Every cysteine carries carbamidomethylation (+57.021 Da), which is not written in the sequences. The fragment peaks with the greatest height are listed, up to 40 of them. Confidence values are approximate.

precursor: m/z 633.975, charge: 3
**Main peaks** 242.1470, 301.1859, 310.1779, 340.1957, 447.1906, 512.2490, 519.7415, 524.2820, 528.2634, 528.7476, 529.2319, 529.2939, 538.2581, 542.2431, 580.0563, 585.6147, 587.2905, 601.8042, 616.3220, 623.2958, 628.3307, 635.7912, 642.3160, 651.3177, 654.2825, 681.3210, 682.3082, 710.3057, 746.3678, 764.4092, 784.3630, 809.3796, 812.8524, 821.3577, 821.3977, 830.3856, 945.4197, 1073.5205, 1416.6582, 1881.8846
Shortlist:
* QLQNDEVKYTNNFMR [90%]
Monoisotopic mass: 1898.8945 Da
Intensity explained: 38%
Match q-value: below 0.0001
Protein match: Protoporphyrinogen IX oxidase (SAMN05444388_108116, A0A1M5RFV5)
Position in protein: 115-129
Organism: Flavobacterium johnsoniae
Observed mass: 1898.903 Da
Order not shown by the fragments: Q1-L2, Q3-N4, E6-V7, Y9-T10, N11-R15
Peak assignments: 945.42 -> y7 | 809.38 -> b7-H2O | 1416.66 -> y11 | 821.36 -> y13-NH3 2+ | 651.32 -> y10 2+ | 710.31 -> b6-H2O | 242.15 -> b2 | 642.32 -> y10-H2O 2+ | 1073.52 -> y8 | 528.75 -> y8-NH3 2+ | 528.26 -> y8-H2O 2+ | 681.32 -> y5

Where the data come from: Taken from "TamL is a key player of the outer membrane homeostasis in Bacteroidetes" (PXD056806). This one is from Flavobacterium johnsoniae. Conditions of this sample: medium: CYE medium. Digestion protease: trypsin. MS used: timsTOF Pro.